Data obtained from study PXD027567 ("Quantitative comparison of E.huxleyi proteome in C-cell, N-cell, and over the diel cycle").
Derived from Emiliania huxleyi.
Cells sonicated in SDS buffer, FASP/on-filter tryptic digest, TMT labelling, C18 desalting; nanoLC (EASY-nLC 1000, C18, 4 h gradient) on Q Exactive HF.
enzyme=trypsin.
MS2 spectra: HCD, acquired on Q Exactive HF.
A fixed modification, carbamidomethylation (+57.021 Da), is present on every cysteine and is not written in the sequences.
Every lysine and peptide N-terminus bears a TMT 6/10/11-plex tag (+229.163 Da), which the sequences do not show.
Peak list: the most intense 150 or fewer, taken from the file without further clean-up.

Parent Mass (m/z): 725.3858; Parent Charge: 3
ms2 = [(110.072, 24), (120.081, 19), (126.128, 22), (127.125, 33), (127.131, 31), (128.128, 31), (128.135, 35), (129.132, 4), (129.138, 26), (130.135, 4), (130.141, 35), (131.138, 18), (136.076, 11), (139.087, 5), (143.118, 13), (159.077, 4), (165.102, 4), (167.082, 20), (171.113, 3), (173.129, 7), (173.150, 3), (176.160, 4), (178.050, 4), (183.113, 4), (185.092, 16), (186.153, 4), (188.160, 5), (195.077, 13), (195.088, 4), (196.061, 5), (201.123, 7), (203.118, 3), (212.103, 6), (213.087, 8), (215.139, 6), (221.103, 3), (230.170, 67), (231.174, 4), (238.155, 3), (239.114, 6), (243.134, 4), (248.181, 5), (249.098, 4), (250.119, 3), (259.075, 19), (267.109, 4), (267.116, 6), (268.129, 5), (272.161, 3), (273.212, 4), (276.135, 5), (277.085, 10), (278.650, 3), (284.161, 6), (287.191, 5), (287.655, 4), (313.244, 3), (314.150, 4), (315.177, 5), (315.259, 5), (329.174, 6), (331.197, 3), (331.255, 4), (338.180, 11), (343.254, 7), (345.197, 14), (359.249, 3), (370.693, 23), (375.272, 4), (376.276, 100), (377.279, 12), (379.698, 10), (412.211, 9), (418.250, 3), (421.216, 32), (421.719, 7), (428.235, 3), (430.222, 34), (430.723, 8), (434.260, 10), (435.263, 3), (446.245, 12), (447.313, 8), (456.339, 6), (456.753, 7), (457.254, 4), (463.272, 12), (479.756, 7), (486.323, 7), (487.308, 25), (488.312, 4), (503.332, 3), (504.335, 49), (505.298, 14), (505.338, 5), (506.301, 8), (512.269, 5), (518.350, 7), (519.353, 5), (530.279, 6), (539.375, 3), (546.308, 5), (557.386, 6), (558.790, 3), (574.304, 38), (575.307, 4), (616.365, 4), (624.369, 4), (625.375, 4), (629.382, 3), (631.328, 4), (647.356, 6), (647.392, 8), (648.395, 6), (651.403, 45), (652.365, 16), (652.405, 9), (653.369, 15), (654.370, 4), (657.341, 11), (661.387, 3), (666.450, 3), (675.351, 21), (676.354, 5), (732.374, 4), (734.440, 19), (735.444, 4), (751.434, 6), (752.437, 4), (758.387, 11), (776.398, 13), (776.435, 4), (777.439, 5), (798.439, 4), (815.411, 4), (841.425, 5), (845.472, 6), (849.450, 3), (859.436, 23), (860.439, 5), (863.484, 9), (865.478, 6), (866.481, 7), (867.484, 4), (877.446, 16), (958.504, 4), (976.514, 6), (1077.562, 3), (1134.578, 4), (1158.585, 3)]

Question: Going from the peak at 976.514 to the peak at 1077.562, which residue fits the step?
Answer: Observed 101.048, residue mass 101.048, matched to threonine (T).

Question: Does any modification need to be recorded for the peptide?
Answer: Yes, it has oxidation on M12.

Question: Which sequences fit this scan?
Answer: DTQTTTVTGIEM[+15.9949]FQK (confidence 99%)

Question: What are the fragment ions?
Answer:
120.081 → immonium F
126.128 → reporter
127.125 → reporter
127.131 → reporter
128.128 → reporter
128.135 → reporter
129.132 → reporter
129.138 → reporter
130.135 → reporter
130.141 → reporter
131.138 → reporter
230.170 → intact tag
231.174 → intact tag 13C
272.161 → internal-TGI
345.197 → b1
359.249 → y1-NH3
376.276 → y1
377.279 → y1 13C
418.250 → a2
428.235 → b2-H2O
446.245 → b2
486.323 → y2-H2O
487.308 → y2-NH3
488.312 → y2-NH3 13C
504.335 → y2
505.338 → y2 13C
512.269 → y6-NH3++
546.308 → a3
574.304 → b3
575.307 → b3 13C
647.356 → a4
651.403 → y3
652.405 → y3 13C
657.341 → b4-H2O
675.351 → b4
676.354 → b4 13C
734.440 → y4-CH4SO
735.444 → y4-CH4SO 13C
758.387 → b5-H2O
776.398 → b5
798.439 → y4
849.450 → a6
859.436 → b6-H2O
860.439 → b6-H2O 13C
863.484 → y5-CH4SO
877.446 → b6
958.504 → b7-H2O
976.514 → b7
1077.562 → b8
1134.578 → b9

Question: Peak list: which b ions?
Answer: b1, b2, b3, b4, b5, b6, b7, b8 and b9.

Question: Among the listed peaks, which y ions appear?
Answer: y1, y2, y3 and y4.

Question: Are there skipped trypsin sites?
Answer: None were missed.

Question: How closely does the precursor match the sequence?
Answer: Computed m/z 725.3854, giving +0.6 ppm error.